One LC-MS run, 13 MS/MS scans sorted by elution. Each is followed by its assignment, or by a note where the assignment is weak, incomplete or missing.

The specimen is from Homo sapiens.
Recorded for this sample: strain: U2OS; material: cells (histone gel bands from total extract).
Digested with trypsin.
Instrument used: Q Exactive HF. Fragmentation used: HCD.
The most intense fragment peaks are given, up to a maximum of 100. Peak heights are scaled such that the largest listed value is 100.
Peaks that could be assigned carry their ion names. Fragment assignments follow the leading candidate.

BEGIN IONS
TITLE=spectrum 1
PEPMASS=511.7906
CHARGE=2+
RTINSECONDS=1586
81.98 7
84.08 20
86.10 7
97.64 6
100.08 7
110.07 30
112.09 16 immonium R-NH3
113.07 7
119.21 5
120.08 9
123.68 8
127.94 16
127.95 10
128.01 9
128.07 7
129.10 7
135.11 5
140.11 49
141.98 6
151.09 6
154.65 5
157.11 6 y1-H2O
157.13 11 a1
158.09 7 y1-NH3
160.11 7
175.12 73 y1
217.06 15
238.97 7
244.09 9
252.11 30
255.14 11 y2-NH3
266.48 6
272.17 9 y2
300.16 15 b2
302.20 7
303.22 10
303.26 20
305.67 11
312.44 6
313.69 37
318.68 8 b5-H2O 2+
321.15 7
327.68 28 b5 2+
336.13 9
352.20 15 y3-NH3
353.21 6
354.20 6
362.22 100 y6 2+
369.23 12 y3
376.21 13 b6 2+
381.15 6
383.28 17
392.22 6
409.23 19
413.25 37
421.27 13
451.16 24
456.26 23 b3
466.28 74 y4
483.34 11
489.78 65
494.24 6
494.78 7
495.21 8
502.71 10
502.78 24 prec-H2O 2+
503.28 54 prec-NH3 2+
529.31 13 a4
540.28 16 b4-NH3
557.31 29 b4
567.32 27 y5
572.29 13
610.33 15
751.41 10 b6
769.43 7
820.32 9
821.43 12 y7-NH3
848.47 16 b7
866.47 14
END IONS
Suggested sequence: K[Propionyl]DRTPPPR (75%); or [Propionyl]-KDRTPPPR (15%)
Too few site-determining ions to place the modification firmly.

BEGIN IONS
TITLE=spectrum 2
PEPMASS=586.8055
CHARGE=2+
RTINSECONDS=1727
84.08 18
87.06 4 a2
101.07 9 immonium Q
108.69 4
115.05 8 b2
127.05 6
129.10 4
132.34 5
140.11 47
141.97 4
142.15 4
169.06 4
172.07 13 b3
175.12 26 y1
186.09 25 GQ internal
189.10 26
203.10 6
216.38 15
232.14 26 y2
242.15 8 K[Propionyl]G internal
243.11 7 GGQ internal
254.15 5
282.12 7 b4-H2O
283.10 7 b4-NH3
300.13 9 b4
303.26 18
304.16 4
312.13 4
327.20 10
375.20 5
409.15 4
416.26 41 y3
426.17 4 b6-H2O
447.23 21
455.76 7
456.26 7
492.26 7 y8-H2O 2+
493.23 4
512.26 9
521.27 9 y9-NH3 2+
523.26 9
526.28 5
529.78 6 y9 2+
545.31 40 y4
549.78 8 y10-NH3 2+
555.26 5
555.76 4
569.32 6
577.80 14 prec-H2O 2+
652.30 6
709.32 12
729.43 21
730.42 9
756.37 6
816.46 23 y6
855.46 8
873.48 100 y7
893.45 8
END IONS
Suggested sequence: GGGQGSK[Propionyl]EK[Propionyl]GR (90%)
Elemental formula: C47H81N17O18
Monoisotopic mass: 1171.5945 Da
Bonds covered: 8 of 10
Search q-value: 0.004
Protein: 7SK snRNA methylphosphate capping enzyme (MEPCE, Q7L2J0)
Position in protein: 378-388

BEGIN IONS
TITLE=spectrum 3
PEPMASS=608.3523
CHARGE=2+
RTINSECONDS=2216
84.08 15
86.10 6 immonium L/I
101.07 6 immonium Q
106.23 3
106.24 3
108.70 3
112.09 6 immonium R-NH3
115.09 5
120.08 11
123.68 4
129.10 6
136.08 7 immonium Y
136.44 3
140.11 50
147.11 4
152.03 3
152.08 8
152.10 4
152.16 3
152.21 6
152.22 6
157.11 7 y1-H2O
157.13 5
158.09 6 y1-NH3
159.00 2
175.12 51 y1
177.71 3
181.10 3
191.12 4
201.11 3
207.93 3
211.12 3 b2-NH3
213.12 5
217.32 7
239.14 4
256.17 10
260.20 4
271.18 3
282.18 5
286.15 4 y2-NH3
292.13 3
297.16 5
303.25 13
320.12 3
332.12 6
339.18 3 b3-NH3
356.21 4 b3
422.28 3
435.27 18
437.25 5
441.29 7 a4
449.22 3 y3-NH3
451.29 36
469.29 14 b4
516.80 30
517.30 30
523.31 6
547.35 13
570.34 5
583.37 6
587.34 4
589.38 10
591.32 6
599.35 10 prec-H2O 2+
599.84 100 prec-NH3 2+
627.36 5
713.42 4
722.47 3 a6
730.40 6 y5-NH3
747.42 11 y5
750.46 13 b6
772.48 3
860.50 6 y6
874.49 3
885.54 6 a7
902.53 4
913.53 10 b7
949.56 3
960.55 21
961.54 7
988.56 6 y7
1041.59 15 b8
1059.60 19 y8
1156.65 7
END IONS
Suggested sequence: RAQLPK[Propionyl]YQR (90%)
Elemental formula: C54H90N18O14
Monoisotopic mass: 1214.6884 Da
Bonds covered: 7 of 8
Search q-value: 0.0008
Protein: BUB3-interacting and GLEBS motif-containing protein ZNF207 (ZNF207, O43670)
Position in protein: 376-384

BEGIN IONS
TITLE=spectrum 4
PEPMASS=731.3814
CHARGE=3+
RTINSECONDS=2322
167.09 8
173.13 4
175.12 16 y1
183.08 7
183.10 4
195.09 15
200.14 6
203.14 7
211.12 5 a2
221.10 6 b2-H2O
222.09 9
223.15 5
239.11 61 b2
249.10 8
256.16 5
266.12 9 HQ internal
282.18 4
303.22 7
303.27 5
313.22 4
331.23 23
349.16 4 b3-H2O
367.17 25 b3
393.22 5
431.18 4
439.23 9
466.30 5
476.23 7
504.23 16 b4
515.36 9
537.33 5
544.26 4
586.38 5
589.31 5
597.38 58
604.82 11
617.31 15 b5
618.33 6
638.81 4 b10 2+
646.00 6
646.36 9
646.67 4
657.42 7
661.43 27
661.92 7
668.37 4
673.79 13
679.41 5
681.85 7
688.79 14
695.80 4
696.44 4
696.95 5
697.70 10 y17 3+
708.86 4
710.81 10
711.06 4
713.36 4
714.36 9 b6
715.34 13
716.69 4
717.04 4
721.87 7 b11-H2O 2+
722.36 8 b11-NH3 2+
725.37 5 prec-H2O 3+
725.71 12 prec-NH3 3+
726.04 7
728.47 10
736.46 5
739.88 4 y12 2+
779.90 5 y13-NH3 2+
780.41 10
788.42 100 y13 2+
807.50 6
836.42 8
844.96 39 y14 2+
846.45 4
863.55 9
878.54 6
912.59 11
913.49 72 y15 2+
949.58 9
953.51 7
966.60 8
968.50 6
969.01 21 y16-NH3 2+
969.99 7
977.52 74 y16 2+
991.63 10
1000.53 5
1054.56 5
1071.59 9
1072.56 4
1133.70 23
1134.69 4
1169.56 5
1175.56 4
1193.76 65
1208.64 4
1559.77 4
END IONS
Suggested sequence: THQHIPYRENK[Propionyl]NLTGTAR (40%)

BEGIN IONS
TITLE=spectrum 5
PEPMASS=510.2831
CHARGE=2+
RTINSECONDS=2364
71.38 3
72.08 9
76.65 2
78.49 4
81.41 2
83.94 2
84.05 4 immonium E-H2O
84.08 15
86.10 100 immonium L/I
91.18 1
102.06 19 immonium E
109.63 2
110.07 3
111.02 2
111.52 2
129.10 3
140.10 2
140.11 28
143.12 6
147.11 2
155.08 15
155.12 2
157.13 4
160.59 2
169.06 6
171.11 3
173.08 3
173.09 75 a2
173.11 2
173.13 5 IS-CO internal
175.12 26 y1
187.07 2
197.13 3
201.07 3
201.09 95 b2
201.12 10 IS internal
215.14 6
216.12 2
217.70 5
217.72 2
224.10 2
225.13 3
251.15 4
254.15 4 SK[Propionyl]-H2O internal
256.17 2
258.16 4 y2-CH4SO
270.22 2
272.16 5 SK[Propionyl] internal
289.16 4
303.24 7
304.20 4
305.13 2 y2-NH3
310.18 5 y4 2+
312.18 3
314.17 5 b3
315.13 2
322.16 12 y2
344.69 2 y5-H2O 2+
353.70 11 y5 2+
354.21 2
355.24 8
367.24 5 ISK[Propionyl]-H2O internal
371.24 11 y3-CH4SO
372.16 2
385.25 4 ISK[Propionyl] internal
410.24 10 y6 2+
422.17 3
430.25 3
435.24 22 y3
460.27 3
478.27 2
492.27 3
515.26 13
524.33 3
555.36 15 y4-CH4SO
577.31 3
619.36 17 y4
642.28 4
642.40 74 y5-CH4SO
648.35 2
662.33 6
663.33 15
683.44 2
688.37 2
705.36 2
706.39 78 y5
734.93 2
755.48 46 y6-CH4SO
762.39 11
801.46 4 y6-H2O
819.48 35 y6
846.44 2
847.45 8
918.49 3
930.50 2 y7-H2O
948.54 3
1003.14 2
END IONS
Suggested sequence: AEISK[Propionyl]IM[Oxidation]R (90%)
Elemental formula: C43H78N12O14S
Monoisotopic mass: 1018.5481 Da
Bonds covered: 6 of 7
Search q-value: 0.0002
Protein: OCIA domain-containing protein 2 (OCIAD2, Q56VL3)
Position in protein: 37-44

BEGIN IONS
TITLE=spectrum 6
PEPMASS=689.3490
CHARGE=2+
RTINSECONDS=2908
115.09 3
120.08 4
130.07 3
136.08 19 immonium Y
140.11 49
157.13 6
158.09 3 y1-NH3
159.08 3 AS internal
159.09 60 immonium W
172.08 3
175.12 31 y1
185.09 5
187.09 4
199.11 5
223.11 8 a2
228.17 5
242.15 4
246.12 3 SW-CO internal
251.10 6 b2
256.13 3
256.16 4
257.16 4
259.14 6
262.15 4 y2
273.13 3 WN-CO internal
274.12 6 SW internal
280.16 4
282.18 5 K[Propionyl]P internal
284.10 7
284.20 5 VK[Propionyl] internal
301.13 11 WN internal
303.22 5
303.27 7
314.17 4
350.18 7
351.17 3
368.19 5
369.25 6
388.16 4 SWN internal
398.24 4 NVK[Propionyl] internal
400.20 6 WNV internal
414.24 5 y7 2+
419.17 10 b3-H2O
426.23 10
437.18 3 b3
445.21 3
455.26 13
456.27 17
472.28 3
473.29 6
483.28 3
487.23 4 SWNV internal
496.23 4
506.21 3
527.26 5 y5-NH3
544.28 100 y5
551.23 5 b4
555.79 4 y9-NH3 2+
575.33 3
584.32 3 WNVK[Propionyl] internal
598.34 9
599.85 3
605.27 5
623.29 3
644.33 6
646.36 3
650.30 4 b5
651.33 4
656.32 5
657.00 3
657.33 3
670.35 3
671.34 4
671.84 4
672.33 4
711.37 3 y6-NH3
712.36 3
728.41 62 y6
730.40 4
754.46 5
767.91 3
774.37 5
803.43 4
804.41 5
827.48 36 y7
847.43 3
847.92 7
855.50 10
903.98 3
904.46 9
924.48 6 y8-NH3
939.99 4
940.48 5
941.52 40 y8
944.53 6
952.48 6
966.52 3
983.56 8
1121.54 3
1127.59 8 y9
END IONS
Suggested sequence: YSWNVK[Propionyl]PNASR (90%)
Elemental formula: C62H92N18O18
Monoisotopic mass: 1376.6837 Da
Bonds covered: 7 of 10
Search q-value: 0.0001
Protein: RNA/RNP complex-1-interacting phosphatase (DUSP11, O75319)
Position in protein: 294-304

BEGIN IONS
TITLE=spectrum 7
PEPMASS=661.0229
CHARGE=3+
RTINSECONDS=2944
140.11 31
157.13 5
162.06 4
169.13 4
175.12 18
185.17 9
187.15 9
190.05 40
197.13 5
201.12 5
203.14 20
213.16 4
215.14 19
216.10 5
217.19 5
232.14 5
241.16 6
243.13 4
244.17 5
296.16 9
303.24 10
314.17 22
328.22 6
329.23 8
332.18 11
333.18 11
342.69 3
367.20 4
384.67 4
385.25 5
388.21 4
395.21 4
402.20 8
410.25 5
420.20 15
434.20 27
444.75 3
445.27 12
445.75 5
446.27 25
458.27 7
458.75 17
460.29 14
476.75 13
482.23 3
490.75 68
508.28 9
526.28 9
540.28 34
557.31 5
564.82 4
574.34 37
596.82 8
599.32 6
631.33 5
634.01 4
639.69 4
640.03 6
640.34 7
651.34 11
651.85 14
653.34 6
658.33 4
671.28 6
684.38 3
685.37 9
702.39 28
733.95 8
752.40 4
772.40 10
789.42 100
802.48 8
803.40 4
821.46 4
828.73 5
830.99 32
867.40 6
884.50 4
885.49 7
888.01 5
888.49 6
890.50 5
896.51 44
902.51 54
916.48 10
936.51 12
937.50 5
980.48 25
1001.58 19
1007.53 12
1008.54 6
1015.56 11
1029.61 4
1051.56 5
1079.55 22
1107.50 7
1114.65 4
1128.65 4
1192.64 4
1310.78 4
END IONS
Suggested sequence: no reliable match

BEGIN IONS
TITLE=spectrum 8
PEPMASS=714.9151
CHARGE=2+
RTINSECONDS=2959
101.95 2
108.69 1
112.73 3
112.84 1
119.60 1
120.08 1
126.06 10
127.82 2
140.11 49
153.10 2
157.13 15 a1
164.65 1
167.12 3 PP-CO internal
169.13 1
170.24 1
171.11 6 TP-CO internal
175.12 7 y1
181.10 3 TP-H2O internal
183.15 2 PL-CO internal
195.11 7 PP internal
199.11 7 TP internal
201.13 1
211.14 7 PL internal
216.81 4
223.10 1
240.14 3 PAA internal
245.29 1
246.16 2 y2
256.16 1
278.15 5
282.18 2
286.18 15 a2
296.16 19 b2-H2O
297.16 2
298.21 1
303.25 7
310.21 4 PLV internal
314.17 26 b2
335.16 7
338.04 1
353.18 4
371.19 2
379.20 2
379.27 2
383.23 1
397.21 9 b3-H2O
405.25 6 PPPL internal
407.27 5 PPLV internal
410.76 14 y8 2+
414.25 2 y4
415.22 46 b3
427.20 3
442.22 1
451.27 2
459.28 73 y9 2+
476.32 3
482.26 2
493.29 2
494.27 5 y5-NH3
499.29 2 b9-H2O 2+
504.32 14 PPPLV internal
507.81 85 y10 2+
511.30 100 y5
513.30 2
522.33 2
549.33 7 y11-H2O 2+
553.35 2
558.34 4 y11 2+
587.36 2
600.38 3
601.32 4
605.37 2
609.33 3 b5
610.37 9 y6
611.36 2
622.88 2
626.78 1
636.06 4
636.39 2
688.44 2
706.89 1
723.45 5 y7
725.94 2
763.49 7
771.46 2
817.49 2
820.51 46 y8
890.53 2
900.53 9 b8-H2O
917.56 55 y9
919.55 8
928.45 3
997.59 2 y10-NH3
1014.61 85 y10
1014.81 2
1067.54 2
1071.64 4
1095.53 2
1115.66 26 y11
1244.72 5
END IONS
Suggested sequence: K[Propionyl]ETPPPLVPPAAR (90%)
Elemental formula: C66H109N17O18
Monoisotopic mass: 1427.8136 Da
Bonds covered: 10 of 12
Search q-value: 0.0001
Protein: Methylosome protein WDR77 (WDR77, Q9BQA1)
Position in protein: 3-15

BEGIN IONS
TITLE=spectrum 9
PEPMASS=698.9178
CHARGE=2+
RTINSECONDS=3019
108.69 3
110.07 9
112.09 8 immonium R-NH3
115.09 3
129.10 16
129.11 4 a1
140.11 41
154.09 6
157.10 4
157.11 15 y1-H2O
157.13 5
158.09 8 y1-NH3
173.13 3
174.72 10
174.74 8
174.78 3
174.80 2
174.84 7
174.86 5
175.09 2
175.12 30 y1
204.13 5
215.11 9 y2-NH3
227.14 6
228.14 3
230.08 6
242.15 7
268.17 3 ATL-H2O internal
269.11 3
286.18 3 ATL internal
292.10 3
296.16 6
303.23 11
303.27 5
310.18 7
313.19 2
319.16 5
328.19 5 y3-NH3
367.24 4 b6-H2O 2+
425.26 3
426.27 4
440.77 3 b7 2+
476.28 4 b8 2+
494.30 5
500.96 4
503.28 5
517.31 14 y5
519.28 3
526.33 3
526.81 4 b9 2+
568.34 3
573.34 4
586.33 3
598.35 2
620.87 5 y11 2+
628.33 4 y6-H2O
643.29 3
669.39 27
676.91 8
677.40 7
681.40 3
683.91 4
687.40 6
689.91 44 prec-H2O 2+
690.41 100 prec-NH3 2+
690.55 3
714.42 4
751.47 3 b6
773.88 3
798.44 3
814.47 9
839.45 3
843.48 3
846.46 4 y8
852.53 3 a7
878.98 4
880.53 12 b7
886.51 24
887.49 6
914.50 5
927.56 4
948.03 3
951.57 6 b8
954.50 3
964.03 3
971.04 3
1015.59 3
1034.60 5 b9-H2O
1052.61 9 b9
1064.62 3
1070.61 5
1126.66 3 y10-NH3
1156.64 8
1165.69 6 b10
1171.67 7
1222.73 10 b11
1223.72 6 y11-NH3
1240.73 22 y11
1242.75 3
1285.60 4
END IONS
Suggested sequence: RPLK[Propionyl]SLEATLGR (90%)
Elemental formula: C61H109N19O18
Monoisotopic mass: 1395.8198 Da
Bonds covered: 8 of 11
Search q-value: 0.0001
Protein: Small ribosomal subunit protein mS31 (MRPS31, Q92665)
Position in protein: 124-135

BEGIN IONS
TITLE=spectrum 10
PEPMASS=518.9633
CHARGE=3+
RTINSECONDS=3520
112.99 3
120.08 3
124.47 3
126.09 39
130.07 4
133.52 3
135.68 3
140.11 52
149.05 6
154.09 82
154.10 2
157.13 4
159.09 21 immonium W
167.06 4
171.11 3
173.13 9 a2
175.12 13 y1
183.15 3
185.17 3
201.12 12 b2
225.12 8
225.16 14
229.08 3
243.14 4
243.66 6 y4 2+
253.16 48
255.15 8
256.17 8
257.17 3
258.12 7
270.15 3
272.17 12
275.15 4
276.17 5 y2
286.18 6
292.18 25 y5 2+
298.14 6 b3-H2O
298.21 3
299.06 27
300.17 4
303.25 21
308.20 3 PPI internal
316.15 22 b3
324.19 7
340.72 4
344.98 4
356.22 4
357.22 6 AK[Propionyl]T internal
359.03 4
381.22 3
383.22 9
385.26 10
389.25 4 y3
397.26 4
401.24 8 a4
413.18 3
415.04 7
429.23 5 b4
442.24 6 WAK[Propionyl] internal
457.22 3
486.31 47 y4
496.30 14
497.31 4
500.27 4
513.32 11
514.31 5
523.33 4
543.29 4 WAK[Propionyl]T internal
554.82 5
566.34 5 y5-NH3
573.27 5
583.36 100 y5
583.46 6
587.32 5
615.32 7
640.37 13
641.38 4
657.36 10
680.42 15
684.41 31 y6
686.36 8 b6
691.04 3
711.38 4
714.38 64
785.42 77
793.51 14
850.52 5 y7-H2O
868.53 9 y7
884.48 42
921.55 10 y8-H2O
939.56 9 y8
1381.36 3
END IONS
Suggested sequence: LSDIWAK[Propionyl]TPPITR at M+1 (90%)
Elemental formula: C72H116N18O20
Monoisotopic mass: 1552.8613 Da
Bonds covered: 11 of 12
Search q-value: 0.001
Protein: 7-dehydrocholesterol reductase (DHCR7, Q9UBM7)
Position in protein: 82-94

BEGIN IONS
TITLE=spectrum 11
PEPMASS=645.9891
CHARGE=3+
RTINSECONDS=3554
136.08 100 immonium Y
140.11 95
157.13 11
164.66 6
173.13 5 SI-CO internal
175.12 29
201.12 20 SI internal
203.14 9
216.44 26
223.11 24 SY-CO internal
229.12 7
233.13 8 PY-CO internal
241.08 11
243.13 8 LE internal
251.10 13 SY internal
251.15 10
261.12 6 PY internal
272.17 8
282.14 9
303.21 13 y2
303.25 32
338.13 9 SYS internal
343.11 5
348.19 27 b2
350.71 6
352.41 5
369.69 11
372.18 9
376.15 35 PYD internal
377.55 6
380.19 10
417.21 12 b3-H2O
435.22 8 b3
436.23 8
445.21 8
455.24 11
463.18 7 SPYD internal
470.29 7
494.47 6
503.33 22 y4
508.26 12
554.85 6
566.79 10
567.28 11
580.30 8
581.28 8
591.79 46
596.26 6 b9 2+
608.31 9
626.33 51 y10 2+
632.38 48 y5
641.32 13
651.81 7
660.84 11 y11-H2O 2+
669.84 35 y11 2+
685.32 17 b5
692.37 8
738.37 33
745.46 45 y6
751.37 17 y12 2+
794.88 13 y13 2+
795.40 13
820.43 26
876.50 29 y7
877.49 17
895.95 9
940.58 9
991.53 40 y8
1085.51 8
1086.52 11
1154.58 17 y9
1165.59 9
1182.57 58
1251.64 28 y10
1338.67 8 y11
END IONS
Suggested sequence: YK[Propionyl]SYSPYDMLESIRK (90%)
Elemental formula: C88H134N20O27S
Monoisotopic mass: 1934.9448 Da
Bonds covered: 11 of 14
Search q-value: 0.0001

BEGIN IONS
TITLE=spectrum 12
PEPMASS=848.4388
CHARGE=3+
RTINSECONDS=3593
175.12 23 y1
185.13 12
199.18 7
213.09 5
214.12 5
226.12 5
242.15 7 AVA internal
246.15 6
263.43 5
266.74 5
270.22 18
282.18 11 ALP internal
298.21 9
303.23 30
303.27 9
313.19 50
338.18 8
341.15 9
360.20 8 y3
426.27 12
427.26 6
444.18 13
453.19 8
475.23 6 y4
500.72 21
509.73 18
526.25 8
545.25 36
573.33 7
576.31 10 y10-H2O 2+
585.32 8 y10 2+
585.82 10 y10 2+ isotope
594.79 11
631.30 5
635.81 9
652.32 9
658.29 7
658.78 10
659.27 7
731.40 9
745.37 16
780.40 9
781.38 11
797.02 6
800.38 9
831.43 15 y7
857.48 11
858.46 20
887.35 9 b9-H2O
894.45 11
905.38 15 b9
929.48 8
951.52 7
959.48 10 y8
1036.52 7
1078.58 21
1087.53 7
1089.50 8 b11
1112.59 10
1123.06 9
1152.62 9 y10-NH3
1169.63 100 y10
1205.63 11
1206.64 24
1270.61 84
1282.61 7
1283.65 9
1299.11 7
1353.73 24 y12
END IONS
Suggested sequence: M[Oxidation]PSESAAQSLAVALPLQTK[Propionyl]ADANR at M+2 (40%)

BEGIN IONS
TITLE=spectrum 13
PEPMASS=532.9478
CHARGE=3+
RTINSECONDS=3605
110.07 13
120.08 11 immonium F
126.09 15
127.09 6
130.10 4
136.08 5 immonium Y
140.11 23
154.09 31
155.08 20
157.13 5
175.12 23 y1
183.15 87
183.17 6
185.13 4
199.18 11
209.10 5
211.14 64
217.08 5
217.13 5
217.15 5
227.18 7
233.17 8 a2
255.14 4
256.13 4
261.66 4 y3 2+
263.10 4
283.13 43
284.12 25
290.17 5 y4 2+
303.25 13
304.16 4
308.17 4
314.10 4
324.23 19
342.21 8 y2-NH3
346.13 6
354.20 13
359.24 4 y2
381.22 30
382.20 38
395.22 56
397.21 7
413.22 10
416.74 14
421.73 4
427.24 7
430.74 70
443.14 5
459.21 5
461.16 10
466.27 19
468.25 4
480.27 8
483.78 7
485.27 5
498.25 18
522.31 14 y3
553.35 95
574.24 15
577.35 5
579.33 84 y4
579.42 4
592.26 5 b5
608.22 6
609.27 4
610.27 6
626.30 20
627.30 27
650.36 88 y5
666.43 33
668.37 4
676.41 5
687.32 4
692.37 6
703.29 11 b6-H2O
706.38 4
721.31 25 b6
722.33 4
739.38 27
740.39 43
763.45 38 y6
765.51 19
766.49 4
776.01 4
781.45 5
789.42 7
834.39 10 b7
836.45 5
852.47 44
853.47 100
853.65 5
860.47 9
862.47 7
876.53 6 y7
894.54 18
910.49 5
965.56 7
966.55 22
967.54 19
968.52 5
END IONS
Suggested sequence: IFDSEEILAGYK[Propionyl]R (90%)
Elemental formula: C73H113N17O23
Monoisotopic mass: 1595.8195 Da
Bonds covered: 8 of 12
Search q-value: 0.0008
Protein: Asparagine--tRNA ligase, cytoplasmic (NARS1, O43776)
Position in protein: 479-491